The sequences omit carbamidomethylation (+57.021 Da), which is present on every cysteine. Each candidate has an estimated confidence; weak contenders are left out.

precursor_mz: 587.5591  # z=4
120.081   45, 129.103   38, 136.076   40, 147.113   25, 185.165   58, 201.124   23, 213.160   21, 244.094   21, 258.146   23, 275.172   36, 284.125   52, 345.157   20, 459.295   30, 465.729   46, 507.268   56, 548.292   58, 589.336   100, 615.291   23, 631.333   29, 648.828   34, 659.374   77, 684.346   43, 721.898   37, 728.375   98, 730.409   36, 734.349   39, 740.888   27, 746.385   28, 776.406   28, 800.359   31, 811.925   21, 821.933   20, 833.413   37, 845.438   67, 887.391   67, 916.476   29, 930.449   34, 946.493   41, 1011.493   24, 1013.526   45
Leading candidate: IVNEPTAAALAYGLDKSDKDQK - 0.90
Modified residues: none; Chemical formula: C102H167N27O36; Error: +0.3 ppm; Matched intensity: 29%; Cleavages seen: 9 of 21; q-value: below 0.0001; Precursor neutral mass: 2346.207 Da; Residues the ladder does not order: I1-V2, N3-E4, P5-A7, Y12-D20
Assigned peaks: 129.103: y1-H2O, 136.076: immonium Y, 147.113: y1, 185.165: a2, 213.160: b2, 258.146: y2-NH3, 275.172: y2, 631.333: y18+++, 648.828: y11++, 684.346: y12++, 740.888: y13++, 776.406: y14++, 811.925: y15++, 946.493: y18++
Likely co-fragmented peptide: EGGFNKLPADAAEAIQK, charge 3, m/z 586.97; its peaks: 244.094: b3, 459.295: y4, 659.374: y6, 730.409: y7, 746.385: b7, 845.438: y8, 916.476: y9, 1013.526: y10

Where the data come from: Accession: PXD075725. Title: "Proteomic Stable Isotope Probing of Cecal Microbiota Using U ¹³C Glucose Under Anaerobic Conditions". The sample: organism: mouse cecal microbiota; treatment: 100% U-13C glucose labelling; medium: deoxygenated M9 medium with 0.3 g/L sodium thioglycolate; setting: anaerobic incubation. enzyme=trypsin. The measurements used Orbitrap Fusion Lumos as the mass spectrometer and HCD for fragmentation.